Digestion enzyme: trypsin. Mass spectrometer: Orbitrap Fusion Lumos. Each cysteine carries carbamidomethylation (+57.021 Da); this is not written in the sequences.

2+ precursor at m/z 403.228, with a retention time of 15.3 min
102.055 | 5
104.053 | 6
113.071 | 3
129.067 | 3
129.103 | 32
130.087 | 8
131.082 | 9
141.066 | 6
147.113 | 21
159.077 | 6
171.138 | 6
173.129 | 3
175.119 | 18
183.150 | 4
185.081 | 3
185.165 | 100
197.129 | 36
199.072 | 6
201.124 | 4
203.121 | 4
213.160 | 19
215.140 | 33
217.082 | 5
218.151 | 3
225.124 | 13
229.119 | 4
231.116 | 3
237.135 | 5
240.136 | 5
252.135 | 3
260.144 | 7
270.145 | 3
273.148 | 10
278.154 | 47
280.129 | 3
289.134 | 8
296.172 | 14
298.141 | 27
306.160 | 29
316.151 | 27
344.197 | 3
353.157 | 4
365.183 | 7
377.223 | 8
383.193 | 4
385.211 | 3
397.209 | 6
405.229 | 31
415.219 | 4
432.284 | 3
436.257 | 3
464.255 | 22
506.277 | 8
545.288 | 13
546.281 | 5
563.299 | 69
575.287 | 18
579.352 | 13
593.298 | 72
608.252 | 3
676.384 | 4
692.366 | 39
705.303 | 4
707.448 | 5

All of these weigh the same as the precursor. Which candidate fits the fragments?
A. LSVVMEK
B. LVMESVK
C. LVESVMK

C: LVESVMK. Matched ions (b and y): 3 for A, 5 for B and 7 for C.

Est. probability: 99%
Marked peaks: Imm-E 102.055 | Imm-M 104.053 | y1-H2O 129.103 | y1-NH3 130.087 | y1 147.113 | a2 185.165 | b2 213.160 | y2-H2O 260.144 | y2 278.154 | internal-VES-H2O 298.141 | internal-VES 316.151 | y3 377.223 | internal-VESV 415.219 | y4 464.255 | y5-H2O 575.287 | y5 593.298 | y6 692.366